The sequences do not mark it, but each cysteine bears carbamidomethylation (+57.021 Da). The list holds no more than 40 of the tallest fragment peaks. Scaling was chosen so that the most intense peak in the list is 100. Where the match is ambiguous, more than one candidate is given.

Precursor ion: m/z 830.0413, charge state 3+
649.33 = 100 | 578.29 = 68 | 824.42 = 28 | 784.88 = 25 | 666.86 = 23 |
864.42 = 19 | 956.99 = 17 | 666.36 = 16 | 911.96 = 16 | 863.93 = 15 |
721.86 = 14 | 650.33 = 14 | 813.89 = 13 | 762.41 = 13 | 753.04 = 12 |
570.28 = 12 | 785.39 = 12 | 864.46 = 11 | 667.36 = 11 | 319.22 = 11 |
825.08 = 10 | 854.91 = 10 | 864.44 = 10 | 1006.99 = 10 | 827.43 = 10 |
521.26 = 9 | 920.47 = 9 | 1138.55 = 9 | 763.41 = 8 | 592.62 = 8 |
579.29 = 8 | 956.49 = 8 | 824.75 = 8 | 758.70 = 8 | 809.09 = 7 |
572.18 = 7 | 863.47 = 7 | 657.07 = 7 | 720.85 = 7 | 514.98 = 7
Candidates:
- LTNM[Oxidation]DEVHGGSPWGAGTIAGSDGSR | highly likely, 90%
Elemental formula: C102H158N32O39S
Matched intensity: 56%
Cleavages seen: 10 of 24
Protein match: Protoplast secreted protein 2 (PST2, Q12335)
Position in protein: 150-174
Taxon: Saccharomyces cerevisiae
Cleavage: one end was not made by the enzyme
Order not fixed by the main ion series: L1-M4, D5-H8, G9-S11, P12-A15, S21-D22, G23-R25
Annotation: 319.22 -> y3; 521.26 -> y5; 578.29 -> y6; 649.33 -> y7; 650.33 -> y7+i; 666.36 -> y14^2; 762.41 -> y8; 784.88 -> b15^2; 824.42 -> parent-18^3; 854.91 -> b17-18^2; 863.47 -> y9; 863.93 -> b17^2; 920.47 -> y10 or b18^2; 956.49 -> b8; 1006.99 -> y21^2

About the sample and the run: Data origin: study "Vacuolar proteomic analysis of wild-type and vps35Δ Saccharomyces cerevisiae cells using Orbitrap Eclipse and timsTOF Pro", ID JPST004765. The sample was obtained from Saccharomyces cerevisiae. The sample: strain: BY4741; material: isolated vacuoles; genotype: wild type; time: stationary phase. Digest: trypsin. Fragment tolerance: 0.5 m/z.